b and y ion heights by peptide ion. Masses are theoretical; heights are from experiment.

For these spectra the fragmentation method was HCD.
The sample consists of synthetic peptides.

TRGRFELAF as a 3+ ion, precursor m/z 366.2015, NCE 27
166.0863	79	y1
236.1430	2	b4²⁺
237.1234	4	y2
309.6772	8	b5²⁺
374.1985	97	b6²⁺
430.7405	74	b7²⁺
466.2591	100	b8²⁺
747.3896	1	b6
860.4737	5	b7

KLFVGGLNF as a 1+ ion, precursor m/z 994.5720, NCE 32
242.1863	17	b2
280.1292	34	y2
389.2547	43	b3
488.3231	85	b4
507.2562	11	y5
545.3446	36	b5
602.3661	42	b6
606.3246	30	y6
715.4501	100	b7
753.3930	22	y7
829.4930	54	b8
866.4771	9	y8

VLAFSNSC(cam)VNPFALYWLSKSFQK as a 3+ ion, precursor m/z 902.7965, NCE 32
147.1128	6	y1
213.1598	100	b2
275.1714	7	y2
284.1969	64	b3
422.2398	7	y3
431.2653	4	b4
509.2718	16	y4
593.8164	6	y9²⁺
637.3668	11	y5
724.3988	37	y6
807.9376	25	y13²⁺
837.4828	23	y7
864.9590	21	y14²⁺
879.4029	4	b8
914.4932	10	y15²⁺
978.4713	4	b9
994.5085	8	y16²⁺
1023.5622	30	y8
1038.0245	14	y17²⁺
1092.5143	6	b10
1095.0460	9	y18²⁺
1138.5620	15	y19²⁺
1186.6255	33	y9
1212.0963	7	y20²⁺
1247.6149	10	y21²⁺
1299.7096	18	y10
1370.7467	14	y11
1517.8151	6	y12
1614.8679	31	y13
1728.9108	11	y14

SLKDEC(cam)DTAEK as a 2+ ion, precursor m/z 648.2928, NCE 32
147.1128	20	y1
201.1234	12	b2
276.1554	11	y2
329.2183	3	b3
347.1925	10	y3
444.2453	13	b4
448.2402	25	y4
475.2002	4	b8²⁺
548.2348	100	y9²⁺
563.2672	7	y5
573.2878	6	b5
604.7768	12	y10²⁺
723.2978	16	y6
733.3185	2	b6
848.3455	9	b7
852.3404	24	y7
967.3673	92	y8
1020.4302	4	b9
1095.4623	41	y9
1149.4729	5	b10

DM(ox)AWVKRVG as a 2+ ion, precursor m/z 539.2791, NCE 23
263.0696	35	b2
331.2088	19	y3
334.1067	36	b3
372.7294	6	y6²⁺
408.2480	26	y7²⁺
452.2289	19	b7²⁺
459.3038	34	y4
481.7657	100	y8²⁺
501.7631	34	b8²⁺
520.1860	19	b4
558.3722	45	y5
619.2545	9	b5
744.4515	32	y6
815.4886	37	y7

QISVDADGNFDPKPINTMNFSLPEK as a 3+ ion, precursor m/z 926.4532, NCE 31
147.1128	19	y1
187.1077	12	y3²⁺
242.1499	26	b2
276.1554	9	y2
329.1819	10	b3
373.2082	100	y3
486.2922	15	y4
573.3243	8	y5
695.8554	12	y12²⁺
720.3926	11	y6
759.9029	7	y13²⁺
808.4293	46	y14²⁺
834.4356	11	y7
900.4058	6	b9
965.4761	8	y8
1025.0092	13	y18²⁺
1029.4835	5	b19²⁺
1066.5238	9	y9
1082.5226	6	y19²⁺
1118.0411	9	y20²⁺
1175.5547	10	y21²⁺
1180.5667	18	y10
1268.6049	17	y23²⁺
1390.7035	39	y12
1615.8512	22	y14

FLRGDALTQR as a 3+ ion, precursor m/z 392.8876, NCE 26
152.0924	1	y2²⁺
175.1190	7	y1
202.6162	6	y3²⁺
209.1341	1	b3²⁺
259.1583	3	y4²⁺
261.1598	1	b2
295.1583	3	b5²⁺
303.1775	17	y2
330.6768	3	b6²⁺
387.2189	17	b7²⁺
404.2252	100	y3
437.7427	2	b8²⁺
458.7516	13	y8²⁺
515.2936	29	y9²⁺
517.3093	13	y4
588.3464	3	y5
589.3093	20	b5
660.3464	66	b6
760.3948	1	y7
773.4304	9	b7
874.4781	1	b8

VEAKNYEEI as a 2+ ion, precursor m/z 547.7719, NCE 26
132.1019	56	y1
229.1183	75	b2
261.1445	15	y2
300.1554	5	b3
390.1871	2	y3
417.7032	20	b7²⁺
428.2504	3	b4
482.2245	32	b8²⁺
542.2933	6	b5
553.2504	2	y4
705.3566	13	b6
795.3883	10	y6
834.3992	60	b7
866.4254	100	y7
963.4418	69	b8
995.4680	32	y8

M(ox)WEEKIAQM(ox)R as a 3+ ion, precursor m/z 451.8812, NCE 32
175.1190	20	y1
261.1287	6	y4²⁺
317.6707	5	y5²⁺
322.1544	12	y2
334.1220	14	b2
381.7182	16	y6²⁺
446.2395	10	y7²⁺
450.2129	33	y3
463.1646	9	b3
510.7608	21	y8²⁺
521.2501	100	y4
592.2072	4	b4
603.8004	10	y9²⁺
634.3341	37	y5
720.3021	2	b5
762.4291	7	y6
891.4717	4	y7
1020.5143	2	y8

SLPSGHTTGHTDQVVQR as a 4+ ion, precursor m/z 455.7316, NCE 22
175.1190	1	y1
201.1234	8	b2
201.6266	1	y3²⁺
251.1608	1	y4²⁺
303.1775	1	y2
315.1901	1	y5²⁺
397.8511	1	b12³⁺
402.2459	2	y3
414.5460	1	y11³⁺
423.2274	1	y7²⁺
460.2322	1	y12³⁺
479.2394	1	y13³⁺
491.7569	1	y8²⁺
501.3144	1	y4
508.2501	2	y14³⁺
520.2676	1	y9²⁺
540.6010	100	y15³⁺
570.7914	1	y10²⁺
578.2957	1	y16³⁺
596.2731	1	b12²⁺
621.3153	1	y11²⁺
629.3729	1	y5
660.3024	1	b13²⁺
689.8447	1	y12²⁺
709.8366	1	b14²⁺
718.3555	1	y13²⁺
744.3999	1	y6
761.8715	1	y14²⁺
810.3979	1	y15²⁺
845.4476	1	y7

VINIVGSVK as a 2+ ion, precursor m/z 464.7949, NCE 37
147.1128	26	y1
213.1598	48	b2
246.1812	18	y2
327.2027	48	b3
333.2133	23	y3
390.2347	79	y4
440.2867	2	b4
489.3031	85	y5
602.3872	31	y6
716.4301	100	y7
829.5142	19	y8

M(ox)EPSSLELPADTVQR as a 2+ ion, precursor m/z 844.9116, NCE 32
175.1190	4	y1
277.0853	16	b2
303.1775	3	y2
374.1380	2	b3
393.7089	1	y7²⁺
402.2459	2	y3
461.1701	2	b4
503.2936	17	y4
548.2021	2	b5
618.3206	4	y5
661.2861	3	b6
689.3577	4	y6
706.8726	16	y13²⁺
786.4105	100	y7
790.3287	5	b7
899.4945	32	y8
903.4128	3	b8
1028.5371	32	y9
1141.6212	13	y10
1228.6532	13	y11
1315.6852	9	y12
1412.7380	30	y13
1541.7805	1	y14